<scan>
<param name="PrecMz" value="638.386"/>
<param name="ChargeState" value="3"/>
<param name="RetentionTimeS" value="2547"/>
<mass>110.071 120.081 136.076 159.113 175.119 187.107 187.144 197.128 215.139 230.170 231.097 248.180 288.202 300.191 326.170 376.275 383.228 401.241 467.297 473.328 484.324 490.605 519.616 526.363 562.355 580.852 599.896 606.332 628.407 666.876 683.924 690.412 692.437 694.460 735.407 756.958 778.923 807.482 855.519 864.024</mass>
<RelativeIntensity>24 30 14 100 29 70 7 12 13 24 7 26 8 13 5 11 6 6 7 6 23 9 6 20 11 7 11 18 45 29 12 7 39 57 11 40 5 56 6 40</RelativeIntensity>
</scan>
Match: SVLTEQGFK[TMT6plex]PIPVLR 0.99
Modifications: a TMT 6/10/11-plex tag on K9
Monoisotopic mass: 1912.1349 Da
Explained intensity: 80%
Cleavages seen: 11 of 14
Measured neutral mass: 1912.136 Da
Order not shown by the fragments: S1-V2, P10-I11, P12-V13
Peak annotations:
ion	m/z
y1	175.119
y2	288.202
y4	484.324
y6	694.460
y7(2+)	526.363
y8(2+)	599.896
y9(2+)	628.407
y10(2+)	692.437
y11(2+)	756.958
y12(2+)	807.482
y13(2+)	864.024
b2	187.107
b3	300.191
b4	401.241
y4-17	467.297
y10-17(2+)	683.924
y13-17(2+)	855.519
b4-18	383.228
a2	159.113
int(LT-28)	187.144
int(PV)	197.128
int(LT)	215.139
int(TE)	231.097
int(GFK[TMT6plex])	562.355
int(QGFK[TMT6plex])	690.412
imm. F	120.081
tag ion	230.170

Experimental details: organism=Oceanidesulfovibrio marinus. Sample details: run type: fraction series; strain: CS1; material: cells. Proteins were cut into peptides with trypsin. These are HCD spectra acquired on Q Exactive Plus.